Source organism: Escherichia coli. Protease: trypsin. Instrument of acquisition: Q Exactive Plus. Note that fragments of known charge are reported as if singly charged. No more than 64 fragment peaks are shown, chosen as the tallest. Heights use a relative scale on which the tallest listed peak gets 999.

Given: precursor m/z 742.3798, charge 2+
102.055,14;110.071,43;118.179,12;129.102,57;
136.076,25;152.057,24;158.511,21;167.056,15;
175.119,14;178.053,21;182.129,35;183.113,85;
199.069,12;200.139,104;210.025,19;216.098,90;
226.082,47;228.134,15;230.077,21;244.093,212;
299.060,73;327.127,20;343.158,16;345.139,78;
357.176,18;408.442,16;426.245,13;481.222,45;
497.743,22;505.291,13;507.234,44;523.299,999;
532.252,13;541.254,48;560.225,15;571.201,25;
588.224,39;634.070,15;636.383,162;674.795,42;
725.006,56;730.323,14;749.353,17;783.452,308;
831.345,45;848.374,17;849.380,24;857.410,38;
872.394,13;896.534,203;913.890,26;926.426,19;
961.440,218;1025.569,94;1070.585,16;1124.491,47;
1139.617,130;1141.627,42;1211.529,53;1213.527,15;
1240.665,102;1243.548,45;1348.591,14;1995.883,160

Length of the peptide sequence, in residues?
It has 13 residues.

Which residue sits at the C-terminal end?
R, arginine.

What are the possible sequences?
{"NETNELFIPPGPR": 0.99}

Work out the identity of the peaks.
175.119 y1; 426.245 y4; 523.299 y5; 636.383 y6; 783.452 y7; 896.534 y8; 1025.569 y9; 1139.617 y10; 1240.665 y11; 244.093 b2; 345.139 b3; 588.224 b5; 848.374 b7; 226.082 b2-H2O; 327.127 b3-H2O; 571.201 b5-NH3; 831.345 b7-NH3; 216.098 a2; 357.176 internal NEL; 102.055 Imm-E

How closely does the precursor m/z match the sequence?
Referenced to the computed m/z of 742.3806, the error is -1.1 ppm.